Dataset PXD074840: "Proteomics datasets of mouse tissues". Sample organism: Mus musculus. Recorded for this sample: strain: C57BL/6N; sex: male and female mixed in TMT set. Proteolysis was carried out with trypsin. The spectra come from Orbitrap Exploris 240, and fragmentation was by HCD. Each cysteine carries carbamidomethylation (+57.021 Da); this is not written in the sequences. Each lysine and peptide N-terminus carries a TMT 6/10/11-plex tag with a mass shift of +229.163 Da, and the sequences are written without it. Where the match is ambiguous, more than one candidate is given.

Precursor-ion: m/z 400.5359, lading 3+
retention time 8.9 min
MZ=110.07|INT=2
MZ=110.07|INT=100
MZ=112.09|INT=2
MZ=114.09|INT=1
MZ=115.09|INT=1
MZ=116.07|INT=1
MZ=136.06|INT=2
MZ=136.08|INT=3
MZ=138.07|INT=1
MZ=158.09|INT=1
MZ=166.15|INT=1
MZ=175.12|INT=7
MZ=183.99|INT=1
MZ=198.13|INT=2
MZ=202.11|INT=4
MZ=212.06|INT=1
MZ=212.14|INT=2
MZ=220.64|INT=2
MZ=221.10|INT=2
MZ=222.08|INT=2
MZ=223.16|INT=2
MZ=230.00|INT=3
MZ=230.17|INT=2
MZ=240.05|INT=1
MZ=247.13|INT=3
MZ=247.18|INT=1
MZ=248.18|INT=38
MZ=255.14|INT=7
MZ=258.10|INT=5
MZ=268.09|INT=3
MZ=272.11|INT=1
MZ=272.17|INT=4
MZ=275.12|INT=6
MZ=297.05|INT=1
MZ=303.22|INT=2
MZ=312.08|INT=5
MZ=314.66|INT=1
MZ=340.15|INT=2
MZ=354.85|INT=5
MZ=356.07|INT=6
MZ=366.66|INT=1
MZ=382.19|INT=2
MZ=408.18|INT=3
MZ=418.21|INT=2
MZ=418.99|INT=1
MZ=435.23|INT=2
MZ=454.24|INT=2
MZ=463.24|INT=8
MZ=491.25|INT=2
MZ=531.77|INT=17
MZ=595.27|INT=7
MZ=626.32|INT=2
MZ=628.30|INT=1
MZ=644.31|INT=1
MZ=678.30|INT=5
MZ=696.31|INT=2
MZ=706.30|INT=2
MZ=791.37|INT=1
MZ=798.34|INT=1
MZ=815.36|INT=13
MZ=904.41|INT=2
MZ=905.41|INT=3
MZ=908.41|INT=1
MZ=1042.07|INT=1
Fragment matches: 175.12 -> y1 +R, 272.17 -> y2 +P, 435.23 -> y3 +Y, 595.27 -> y4 +C, 696.31 -> y5 +T, 158.09 -> y1-17, 255.14 -> y2-17, 418.21 -> y3-17, 678.30 -> y5-18, 815.36 -> y6-18, 408.18 -> y6-18^2, 110.07 -> imm. H, 112.09 -> imm. R-17, 136.08 -> imm. Y, 230.17 -> intact tag
Putative peptide: HHTCYPR
Assignment confidence: 0.99
Could also be: nothing close
PTMs: only the fixed ones
Precursor error: -0.8 ppm
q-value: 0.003
Protein match: Low-density lipoprotein receptor-related protein 2 (Lrp2, A2ARV4)
Residues: 262-268
Precursor neutral mass: 1198.586 Da